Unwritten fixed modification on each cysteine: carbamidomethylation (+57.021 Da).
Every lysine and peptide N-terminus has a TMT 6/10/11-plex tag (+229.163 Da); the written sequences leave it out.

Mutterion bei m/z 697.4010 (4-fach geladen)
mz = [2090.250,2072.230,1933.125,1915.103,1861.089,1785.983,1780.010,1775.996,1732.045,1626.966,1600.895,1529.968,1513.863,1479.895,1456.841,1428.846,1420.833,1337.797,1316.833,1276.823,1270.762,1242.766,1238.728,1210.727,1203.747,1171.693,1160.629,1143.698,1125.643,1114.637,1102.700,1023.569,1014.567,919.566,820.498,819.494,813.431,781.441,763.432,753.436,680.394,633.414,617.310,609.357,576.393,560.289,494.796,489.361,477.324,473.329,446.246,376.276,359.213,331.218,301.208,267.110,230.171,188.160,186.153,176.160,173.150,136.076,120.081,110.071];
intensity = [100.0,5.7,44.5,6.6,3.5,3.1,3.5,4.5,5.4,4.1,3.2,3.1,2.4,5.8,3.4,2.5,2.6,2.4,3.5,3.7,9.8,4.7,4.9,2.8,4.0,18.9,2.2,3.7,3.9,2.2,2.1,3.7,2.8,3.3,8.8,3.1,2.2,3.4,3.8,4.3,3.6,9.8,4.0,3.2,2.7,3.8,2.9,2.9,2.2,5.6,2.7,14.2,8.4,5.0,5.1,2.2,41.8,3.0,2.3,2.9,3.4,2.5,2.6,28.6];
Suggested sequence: APPNATLEHFYLTSGKQPK [firm]
Mods: only the fixed ones
Error: +0.5 ppm
Share of listed intensity explained: 30%
Bonds covered: 12 of 18
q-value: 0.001
Species: Homo sapiens
Order not shown by the fragments: P2-N4, L7-E8, S14-Q17
Marked peaks: 110.071 (imm H), 120.081 (imm F), 136.076 (imm Y), 230.171 (whole tag), 301.208 (b1), 376.276 (y1), 473.329 (y2), 609.357 (b4), 680.394 (b5), 763.432 (b6-18), 781.441 (b6), 1023.569 (b8), 1102.700 (y6), 1160.629 (b9), 1203.747 (y7), 1316.833 (y8), 1479.895 (y9), 1626.966 (y10)

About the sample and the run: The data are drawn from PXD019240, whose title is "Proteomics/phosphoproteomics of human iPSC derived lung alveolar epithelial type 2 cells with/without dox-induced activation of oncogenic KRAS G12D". Species sampled: Homo sapiens. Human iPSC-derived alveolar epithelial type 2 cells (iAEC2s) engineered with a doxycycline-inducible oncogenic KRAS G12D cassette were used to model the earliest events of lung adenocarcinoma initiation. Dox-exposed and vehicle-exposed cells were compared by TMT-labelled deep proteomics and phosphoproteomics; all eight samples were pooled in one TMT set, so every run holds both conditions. Sample details: strain: iPSC line with NKX2-1 GFP and SFTPC tdTomato reporters; material: iPSC-derived alveolar epithelial type 2 cells; genotype: doxycycline-inducible KRAS G12D in AAVS1; extract: whole proteome; tmt mix: doxycycline vs vehicle. Proteins were subjected to digestion with trypsin. The instrument was Q Exactive HF-X. The software merged each recognised isotope cluster into one peak at charge 1.